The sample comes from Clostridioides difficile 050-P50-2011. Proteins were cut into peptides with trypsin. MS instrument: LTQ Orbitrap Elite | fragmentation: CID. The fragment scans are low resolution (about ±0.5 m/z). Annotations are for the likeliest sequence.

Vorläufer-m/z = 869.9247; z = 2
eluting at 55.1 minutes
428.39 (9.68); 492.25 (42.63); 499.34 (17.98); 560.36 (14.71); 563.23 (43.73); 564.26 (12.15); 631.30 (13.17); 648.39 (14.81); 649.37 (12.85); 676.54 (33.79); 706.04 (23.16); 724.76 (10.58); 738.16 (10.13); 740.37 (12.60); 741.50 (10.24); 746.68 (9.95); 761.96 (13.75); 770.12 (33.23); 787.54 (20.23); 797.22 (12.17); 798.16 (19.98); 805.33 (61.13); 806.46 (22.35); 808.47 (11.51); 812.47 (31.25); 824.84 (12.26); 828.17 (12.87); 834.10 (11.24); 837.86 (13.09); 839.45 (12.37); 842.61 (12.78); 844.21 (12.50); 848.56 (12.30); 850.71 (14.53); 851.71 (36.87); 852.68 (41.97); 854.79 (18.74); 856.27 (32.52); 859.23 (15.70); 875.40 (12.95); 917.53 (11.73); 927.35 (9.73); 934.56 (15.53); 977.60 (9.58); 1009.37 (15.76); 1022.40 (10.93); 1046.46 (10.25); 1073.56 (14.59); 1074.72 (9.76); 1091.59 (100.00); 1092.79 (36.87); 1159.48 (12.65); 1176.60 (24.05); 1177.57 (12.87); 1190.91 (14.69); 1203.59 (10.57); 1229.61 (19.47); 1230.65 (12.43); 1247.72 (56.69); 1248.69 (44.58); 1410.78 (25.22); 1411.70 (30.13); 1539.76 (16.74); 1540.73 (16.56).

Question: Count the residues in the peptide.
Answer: 16 residues long.

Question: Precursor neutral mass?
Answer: With 1.00728 as the proton mass, (m/z − 1.00728) × 2 = 1737.835 Da.

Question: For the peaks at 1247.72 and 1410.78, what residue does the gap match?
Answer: Peak-to-peak difference 163.06; matches tyrosine (Y), residue mass 163.06.

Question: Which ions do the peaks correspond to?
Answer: 563.23: y5+, 676.54: y6+ +I, 805.33: y7+ +E, 977.60: y9+ +TA, 1091.59: y10+ +N, 1247.72: y12+ +GV, 1410.78: y13+ +Y, 706.04: y13++, 1539.76: y14+ +E, 648.39: b6+, 934.56: b9+ +NTA, 1176.60: b11+ +EI, 1073.56: y10-H2O+, 631.30: b6-NH3+, 917.53: b9-NH3+, 1046.46: b10-NH3+, 1159.48: b11-NH3+, 1229.61: b12-H2O+, 492.25: b4+ or y4+, 564.26: y5+ iso1, 806.46: y7+ iso1, 1074.72: y10-H2O+ iso1, 1092.79: y10+ iso1, 1177.57: b11+ iso1, 1248.69: y12+ iso1, 1540.73: y14+ iso1

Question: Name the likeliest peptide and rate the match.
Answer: AQEYGVNTAEIAGM(ox)LR (secure)

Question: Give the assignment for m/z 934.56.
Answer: You are looking at b9+ at m/z 934.56, which corresponds to the first 9 residues (AQEYGVNTA), charge 1+.

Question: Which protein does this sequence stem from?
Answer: Putative multidrug efflux pump (BN1095_440130, A0A069AHK0), residues 710 to 725; number of other genes with the same peptide: 1.

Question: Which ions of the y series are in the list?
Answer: y5, y6, y7, y9, y10, y12, y13 and y14.